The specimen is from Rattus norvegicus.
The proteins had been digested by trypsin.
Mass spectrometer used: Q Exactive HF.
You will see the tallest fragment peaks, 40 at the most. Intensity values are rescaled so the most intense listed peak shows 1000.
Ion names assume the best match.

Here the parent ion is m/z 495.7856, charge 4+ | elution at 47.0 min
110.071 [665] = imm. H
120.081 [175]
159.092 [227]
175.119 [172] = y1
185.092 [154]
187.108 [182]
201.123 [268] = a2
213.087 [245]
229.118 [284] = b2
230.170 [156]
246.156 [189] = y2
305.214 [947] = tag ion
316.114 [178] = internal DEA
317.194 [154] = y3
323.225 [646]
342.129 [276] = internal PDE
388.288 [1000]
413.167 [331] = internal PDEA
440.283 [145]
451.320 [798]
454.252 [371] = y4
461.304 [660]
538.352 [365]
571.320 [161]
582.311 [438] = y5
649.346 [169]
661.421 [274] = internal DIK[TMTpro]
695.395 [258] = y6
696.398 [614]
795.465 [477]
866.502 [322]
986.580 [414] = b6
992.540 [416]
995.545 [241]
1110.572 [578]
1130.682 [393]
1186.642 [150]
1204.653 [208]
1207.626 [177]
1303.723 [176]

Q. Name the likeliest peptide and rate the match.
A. LDIK[TMTpro]PDEAVLQHAAR
Confidence in the match: near certain, 99%